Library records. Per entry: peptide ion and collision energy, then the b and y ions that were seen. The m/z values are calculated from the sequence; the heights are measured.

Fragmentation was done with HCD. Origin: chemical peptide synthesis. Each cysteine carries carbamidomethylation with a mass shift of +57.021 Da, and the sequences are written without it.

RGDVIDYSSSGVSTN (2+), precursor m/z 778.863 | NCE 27
133.061, 44% y1; 234.108, 46% y2; 321.140, 44% y3; 329.157, 5% b3; 410.203, 4% b7 2+;
420.209, 4% y4; 428.225, 9% b4; 453.719, 10% b8 2+; 477.230, 5% y5; 497.235, 2% b9 2+;
540.751, 1% b10 2+; 541.309, 27% b5; 564.262, 6% y6; 569.262, 5% b11 2+; 618.796, 9% b12 2+;
651.294, 4% y7; 656.336, 35% b6; 662.312, 10% b13 2+; 712.836, 1% b14 2+; 738.326, 5% y8;
819.400, 31% b7; 901.390, 2% y9; 906.432, 23% b8; 993.464, 21% b9; 1016.417, 1% y10;
1080.496, 20% b10; 1129.501, 1% y11; 1137.517, 62% b11; 1236.585, 100% b12; 1323.618, 28% b13;
1424.665, 4% b14

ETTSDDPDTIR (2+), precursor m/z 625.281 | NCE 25
175.119, 11% y1; 231.098, 16% b2; 288.203, 6% y2; 301.169, 2% y5 2+; 332.145, 3% b3;
358.682, 1% y6 2+; 389.251, 8% y3; 416.196, 1% y7 2+; 419.177, 1% b4; 459.712, 4% y8 2+;
504.278, 4% y4; 510.236, 21% y9 2+; 534.204, 2% b5; 560.759, 3% y10 2+; 601.330, 100% y5;
649.231, 4% b6; 716.357, 40% y6; 831.384, 44% y7; 861.311, 1% b8; 918.416, 42% y8;
962.359, 1% b9; 1019.464, 40% y9; 1075.443, 1% b10; 1120.512, 1% y10

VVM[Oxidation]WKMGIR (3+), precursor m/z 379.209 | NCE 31
175.119, 47% y1; 199.144, 34% b2; 288.203, 5% y2; 302.684, 7% y5 2+; 345.224, 73% y3;
346.180, 3% b3; 395.723, 15% y6 2+; 469.241, 66% y7 2+; 476.265, 100% y4; 518.775, 31% y8 2+;
604.360, 83% y5; 790.439, 74% y6; 937.475, 6% y7